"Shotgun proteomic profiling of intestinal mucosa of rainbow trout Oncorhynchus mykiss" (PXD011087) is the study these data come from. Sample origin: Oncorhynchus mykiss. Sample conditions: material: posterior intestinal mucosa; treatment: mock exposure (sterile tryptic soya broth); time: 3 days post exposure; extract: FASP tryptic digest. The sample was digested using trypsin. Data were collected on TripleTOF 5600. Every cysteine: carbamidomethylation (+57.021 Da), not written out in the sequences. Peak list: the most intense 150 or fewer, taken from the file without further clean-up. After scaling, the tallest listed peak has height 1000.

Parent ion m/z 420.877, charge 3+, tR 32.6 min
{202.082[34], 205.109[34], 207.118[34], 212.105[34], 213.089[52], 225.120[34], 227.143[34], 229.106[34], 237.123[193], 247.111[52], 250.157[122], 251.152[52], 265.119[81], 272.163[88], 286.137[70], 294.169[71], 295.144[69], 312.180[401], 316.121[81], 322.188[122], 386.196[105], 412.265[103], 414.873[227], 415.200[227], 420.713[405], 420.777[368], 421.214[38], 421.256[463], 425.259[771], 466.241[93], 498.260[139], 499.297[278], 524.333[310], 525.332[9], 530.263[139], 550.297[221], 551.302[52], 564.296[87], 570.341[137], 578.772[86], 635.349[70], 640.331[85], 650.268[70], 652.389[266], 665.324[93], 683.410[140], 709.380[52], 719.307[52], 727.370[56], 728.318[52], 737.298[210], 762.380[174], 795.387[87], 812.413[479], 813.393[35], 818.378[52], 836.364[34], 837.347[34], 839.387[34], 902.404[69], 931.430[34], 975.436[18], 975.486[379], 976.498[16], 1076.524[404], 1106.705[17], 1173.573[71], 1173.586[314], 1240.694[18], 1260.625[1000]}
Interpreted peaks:
312.180: y2
425.259: y3
524.333: y4
652.389: y5
812.413: y6
975.486: y7
1076.524: y8
1173.586: y9
286.137: b3
737.298: b6
836.364: b7
294.169: y2-H2O
795.387: y6-NH3
530.263: y8-NH3^2+
578.772: y9-NH3^2+
931.430: b8-H2O
414.873: precursor-H2O^3+
415.200: precursor-NH3^3+
1260.625: precursor
237.123: internal-TY-CO
247.111: internal-TY-H2O
251.152: internal-IH
265.119: internal-TY
525.332: y4 M+1
976.498: y7 M+1
ID: SPTYCQVIHR
Reliability: 99%
PTMs: only the fixed ones | Calculated mass: 1259.6081 Da | Explained intensity: 57% | Precursor neutral mass: 1259.609 Da | Order not fixed by the main ion series: H9-R10